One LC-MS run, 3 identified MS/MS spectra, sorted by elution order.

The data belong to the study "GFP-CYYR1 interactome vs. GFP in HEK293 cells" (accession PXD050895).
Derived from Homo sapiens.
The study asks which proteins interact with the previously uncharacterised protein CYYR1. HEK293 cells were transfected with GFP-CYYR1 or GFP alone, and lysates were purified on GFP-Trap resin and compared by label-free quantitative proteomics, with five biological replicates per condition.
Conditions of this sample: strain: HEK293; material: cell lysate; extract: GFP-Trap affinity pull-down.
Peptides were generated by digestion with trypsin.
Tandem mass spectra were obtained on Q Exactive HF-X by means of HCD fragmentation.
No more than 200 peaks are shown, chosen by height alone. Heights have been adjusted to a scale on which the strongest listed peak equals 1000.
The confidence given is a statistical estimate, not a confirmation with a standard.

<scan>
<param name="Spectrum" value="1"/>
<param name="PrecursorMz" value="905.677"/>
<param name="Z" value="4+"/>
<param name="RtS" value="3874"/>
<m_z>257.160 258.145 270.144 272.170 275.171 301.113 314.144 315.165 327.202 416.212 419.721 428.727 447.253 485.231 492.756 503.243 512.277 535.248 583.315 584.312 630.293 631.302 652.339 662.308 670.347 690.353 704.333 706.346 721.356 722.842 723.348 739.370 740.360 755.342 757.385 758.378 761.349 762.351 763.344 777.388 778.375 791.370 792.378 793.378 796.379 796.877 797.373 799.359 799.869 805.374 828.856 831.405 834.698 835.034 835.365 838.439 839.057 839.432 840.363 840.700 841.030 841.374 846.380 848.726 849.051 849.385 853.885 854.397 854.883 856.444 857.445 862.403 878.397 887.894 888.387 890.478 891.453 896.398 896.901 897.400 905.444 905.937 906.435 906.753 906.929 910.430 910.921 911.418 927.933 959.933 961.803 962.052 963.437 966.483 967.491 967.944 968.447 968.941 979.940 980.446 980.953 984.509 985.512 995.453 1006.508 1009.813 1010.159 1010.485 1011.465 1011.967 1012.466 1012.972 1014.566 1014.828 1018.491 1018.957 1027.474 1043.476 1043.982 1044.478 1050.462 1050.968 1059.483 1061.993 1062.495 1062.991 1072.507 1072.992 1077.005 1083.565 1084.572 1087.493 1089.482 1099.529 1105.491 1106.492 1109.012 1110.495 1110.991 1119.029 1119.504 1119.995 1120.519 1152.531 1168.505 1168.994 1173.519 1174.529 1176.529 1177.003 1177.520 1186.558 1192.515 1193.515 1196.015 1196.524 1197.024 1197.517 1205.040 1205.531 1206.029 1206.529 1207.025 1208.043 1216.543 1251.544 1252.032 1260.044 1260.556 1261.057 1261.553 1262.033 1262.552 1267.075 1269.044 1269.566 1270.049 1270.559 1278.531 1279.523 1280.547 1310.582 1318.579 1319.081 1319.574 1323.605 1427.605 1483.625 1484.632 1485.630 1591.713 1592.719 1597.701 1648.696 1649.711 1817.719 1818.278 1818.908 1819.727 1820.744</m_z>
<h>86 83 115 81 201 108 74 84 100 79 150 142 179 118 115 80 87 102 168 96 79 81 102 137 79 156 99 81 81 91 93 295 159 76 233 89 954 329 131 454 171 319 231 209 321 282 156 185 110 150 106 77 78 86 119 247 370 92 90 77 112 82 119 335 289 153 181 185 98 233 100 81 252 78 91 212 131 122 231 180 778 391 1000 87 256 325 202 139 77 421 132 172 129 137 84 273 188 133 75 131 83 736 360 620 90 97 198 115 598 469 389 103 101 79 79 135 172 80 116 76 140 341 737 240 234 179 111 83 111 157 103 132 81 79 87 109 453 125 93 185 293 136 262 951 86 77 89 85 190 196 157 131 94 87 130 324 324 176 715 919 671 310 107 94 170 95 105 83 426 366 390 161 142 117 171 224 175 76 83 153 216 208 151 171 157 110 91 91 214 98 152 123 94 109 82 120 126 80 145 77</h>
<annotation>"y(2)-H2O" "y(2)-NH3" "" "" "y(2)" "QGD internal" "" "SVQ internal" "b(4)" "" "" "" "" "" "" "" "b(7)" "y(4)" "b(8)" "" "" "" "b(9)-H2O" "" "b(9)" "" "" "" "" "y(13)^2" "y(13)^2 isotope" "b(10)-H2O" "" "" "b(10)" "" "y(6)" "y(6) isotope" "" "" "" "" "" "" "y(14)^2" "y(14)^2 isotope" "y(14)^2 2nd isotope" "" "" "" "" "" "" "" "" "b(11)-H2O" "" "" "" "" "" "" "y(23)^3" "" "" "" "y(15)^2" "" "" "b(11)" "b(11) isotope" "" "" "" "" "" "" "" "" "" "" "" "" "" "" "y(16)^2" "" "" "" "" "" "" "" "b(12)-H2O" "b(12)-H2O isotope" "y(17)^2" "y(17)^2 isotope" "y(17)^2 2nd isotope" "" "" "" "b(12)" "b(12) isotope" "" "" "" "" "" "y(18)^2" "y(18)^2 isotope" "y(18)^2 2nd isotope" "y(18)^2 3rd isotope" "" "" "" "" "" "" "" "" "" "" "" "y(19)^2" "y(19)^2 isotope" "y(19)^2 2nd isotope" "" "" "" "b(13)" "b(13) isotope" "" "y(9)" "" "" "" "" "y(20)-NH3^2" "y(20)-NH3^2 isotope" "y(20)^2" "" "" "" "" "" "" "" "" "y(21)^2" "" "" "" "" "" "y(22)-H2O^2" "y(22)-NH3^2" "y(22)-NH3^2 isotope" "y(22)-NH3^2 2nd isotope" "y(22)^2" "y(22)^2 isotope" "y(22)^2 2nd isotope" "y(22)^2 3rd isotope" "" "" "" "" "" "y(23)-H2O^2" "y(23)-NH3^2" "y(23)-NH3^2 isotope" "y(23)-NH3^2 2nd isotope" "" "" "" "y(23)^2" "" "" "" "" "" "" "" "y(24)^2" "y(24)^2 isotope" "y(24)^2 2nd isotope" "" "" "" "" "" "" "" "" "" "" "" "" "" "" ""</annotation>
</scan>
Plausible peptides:
* IGVGGGAASSVQVQGDNTSDLDFGAVQRGDPEMEQK [very strong, 99%]
PTMs: none; Calculated mass: 3618.6856 Da; Share of listed intensity explained: 41%; Protein: Phosphoribosylformylglycinamidine synthase (PFAS, O15067)

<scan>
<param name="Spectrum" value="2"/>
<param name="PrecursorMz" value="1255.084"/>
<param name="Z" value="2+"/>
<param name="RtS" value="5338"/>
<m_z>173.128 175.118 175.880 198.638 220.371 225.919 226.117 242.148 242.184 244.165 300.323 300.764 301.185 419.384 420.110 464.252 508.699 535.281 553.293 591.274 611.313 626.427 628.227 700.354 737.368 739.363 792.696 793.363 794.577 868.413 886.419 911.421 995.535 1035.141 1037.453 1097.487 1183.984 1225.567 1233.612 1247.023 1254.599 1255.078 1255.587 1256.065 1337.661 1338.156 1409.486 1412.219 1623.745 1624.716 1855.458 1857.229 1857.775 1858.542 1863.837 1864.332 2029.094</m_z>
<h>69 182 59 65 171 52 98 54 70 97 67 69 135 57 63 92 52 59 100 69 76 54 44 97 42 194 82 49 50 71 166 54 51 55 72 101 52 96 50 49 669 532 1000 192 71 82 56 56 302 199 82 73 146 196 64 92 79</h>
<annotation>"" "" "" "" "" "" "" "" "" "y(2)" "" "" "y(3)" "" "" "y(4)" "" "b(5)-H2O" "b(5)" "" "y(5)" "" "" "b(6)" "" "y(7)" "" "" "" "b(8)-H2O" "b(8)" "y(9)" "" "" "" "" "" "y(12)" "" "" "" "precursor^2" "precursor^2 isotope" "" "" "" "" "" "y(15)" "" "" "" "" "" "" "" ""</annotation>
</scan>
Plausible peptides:
* (-17.03)-QALKEFGEPWDLNSGDGAFYGPK [strong, 90%]
PTMs: cyclisation to pyroglutamate on the N-terminus; Calculated mass: 2508.1598 Da; Share of listed intensity explained: 43%; Protein: Threonine--tRNA ligase, mitochondrial (TARS2, Q9BW92)

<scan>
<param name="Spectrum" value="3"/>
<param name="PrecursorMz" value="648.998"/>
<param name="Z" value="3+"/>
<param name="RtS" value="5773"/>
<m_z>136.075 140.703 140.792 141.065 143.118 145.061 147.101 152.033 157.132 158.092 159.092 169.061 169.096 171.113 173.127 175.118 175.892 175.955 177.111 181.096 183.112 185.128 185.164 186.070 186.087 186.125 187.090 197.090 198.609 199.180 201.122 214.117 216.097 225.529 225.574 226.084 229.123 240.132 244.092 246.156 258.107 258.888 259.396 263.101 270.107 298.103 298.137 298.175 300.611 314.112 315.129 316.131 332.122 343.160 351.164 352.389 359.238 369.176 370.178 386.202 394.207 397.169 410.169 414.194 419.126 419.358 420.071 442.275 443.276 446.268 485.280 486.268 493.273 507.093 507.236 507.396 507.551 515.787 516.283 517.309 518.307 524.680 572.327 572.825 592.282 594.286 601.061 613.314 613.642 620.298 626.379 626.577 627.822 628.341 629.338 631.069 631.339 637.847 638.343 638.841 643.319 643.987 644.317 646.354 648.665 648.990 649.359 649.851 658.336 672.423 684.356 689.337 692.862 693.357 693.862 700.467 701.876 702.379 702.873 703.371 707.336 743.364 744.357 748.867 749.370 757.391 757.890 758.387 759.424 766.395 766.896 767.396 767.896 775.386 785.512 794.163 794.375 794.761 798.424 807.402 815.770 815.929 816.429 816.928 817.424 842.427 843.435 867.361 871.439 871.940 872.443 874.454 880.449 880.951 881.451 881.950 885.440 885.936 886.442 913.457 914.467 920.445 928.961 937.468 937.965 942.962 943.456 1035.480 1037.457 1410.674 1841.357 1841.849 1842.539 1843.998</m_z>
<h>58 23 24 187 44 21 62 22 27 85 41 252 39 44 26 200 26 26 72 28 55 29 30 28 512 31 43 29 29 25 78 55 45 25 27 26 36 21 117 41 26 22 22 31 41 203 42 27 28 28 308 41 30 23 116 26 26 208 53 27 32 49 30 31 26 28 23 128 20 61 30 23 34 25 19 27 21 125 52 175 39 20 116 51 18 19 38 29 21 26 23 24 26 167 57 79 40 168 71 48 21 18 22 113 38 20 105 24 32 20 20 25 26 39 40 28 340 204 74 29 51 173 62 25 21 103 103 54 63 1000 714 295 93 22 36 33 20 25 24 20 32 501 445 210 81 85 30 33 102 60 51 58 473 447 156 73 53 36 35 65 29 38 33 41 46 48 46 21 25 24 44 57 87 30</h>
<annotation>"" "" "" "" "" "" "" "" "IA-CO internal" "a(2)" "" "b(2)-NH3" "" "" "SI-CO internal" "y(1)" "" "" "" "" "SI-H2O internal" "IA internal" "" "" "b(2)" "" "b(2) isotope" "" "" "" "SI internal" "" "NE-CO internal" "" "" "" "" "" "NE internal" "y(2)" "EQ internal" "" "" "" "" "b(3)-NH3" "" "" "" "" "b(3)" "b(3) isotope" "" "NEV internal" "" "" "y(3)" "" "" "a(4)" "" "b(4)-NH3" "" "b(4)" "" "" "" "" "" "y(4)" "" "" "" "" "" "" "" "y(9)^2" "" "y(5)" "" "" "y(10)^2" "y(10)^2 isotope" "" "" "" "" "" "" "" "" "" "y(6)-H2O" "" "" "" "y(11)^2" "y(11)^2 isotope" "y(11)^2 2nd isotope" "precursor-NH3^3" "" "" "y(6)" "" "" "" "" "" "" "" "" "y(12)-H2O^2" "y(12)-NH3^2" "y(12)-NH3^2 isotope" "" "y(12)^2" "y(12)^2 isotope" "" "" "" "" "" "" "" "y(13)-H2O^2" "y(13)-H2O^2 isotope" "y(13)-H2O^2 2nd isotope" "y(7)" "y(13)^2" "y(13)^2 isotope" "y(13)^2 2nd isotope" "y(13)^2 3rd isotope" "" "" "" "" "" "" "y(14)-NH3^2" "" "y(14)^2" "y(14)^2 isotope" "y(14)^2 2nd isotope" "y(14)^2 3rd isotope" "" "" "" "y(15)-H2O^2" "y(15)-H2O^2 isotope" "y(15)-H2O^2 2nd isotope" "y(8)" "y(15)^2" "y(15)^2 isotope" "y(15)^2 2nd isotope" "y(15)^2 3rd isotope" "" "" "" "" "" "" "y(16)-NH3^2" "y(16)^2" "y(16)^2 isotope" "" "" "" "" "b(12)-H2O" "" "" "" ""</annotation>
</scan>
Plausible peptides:
* ANEVEQMIRDLEASIAR [very strong, 99%]
PTMs: none; Calculated mass: 1943.9735 Da; Share of listed intensity explained: 67%; Protein: Cytoplasmic dynein 1 heavy chain 1 (DYNC1H1, Q14204)